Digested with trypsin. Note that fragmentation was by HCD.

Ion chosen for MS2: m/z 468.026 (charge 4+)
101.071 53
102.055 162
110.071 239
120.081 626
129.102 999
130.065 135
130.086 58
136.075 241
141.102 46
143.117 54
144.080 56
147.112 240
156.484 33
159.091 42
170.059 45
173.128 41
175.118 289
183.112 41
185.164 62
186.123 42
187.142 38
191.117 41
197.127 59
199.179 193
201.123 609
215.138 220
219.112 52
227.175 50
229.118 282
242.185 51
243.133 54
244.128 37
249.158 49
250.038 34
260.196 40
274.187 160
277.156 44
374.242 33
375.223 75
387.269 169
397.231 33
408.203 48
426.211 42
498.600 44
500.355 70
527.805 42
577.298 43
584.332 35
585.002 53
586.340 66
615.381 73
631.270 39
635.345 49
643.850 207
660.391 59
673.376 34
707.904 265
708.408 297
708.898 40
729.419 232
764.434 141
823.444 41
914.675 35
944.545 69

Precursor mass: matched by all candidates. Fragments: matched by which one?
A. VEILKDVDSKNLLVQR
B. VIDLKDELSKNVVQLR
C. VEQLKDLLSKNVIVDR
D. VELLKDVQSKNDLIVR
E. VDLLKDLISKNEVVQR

It's D: VELLKDVQSKNDLIVR. Matched ions (b and y): 6 for A, 1 for B, 2 for C, 12 for D and 1 for E.

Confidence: firm, 99%
Assignments: y1 at 175.118; y2 at 274.187; y3 at 387.269; y4 at 500.355; y5 at 615.381; y6 at 729.419; y8 at 944.545; y10 2+ at 586.340; y11 2+ at 643.850; y12 2+ at 707.904; y13 2+ at 764.434; b2 at 229.118; y9-H2O 2+ at 527.805; y11-NH3 2+ at 635.345; a2 at 201.123; imm(Q) at 101.071; imm(E) at 102.055; y12 2+ isotope at 708.408